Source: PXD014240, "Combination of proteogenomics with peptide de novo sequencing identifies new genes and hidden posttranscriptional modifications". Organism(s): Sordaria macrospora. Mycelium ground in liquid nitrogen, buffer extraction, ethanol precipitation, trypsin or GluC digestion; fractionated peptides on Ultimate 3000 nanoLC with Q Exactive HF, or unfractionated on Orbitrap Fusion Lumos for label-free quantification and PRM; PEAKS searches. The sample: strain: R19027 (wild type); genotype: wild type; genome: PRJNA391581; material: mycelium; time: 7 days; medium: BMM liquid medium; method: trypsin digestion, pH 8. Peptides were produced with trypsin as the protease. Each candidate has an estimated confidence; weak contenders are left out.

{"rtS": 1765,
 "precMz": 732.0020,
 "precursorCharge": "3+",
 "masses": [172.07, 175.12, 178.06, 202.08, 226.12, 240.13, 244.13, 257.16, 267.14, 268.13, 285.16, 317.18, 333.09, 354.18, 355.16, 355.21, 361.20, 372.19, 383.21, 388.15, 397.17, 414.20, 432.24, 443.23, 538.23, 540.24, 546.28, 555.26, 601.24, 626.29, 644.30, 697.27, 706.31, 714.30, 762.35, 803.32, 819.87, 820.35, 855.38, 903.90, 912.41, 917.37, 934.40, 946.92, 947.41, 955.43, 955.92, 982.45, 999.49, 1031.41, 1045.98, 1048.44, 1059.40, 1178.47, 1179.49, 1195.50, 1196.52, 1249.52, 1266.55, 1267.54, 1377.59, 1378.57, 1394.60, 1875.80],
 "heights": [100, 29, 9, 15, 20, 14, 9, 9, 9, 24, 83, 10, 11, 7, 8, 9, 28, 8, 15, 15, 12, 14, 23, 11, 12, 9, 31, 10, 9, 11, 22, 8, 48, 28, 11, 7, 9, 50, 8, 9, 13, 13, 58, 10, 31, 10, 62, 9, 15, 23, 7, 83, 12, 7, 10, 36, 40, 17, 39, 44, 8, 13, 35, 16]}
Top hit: NGISNADKQAFNNNC[Carbamidomethyl]NAWR (confidence 99%)
Formula: C90H136N32O31S
Theoretical neutral mass: 2192.9770 Da
Error: +3.3 ppm
Backbone bonds with an ion: 14 of 18
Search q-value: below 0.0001
Species: Sordaria macrospora
Observed mass: 2192.984 Da
Order not fixed by the main ion series: N1-G2, N5-K8
Fragment assignments:
* 172.07 = b(2)
* 175.12 = y(1)
* 202.08 = internal SN
* 244.13 = internal DK
* 257.16 = a(3)
* 267.14 = b(3)-H2O
* 268.13 = b(3)-NH3
* 285.16 = b(3)
* 354.18 = b(4)-H2O
* 355.16 = b(4)-NH3
* 361.20 = y(2)
* 372.19 = b(4)
* 388.15 = internal SNAD
* 432.24 = y(3)
* 443.23 = internal ADKQ
* 540.24 = b(6)-NH3
* 546.28 = y(4)
* 706.31 = y(5)
* 803.32 = y(6)-NH3
* 820.35 = y(6)
* 917.37 = y(7)-NH3
* 934.40 = y(7)
* 982.45 = b(10)-NH3
* 999.49 = b(10)
* 1031.41 = y(8)-NH3
* 1048.44 = y(8)
* 1178.47 = y(9)-NH3
* 1195.50 = y(9)
* 1249.52 = y(10)-NH3
* 1266.55 = y(10)
* 1377.59 = y(11)-NH3
* 1394.60 = y(11)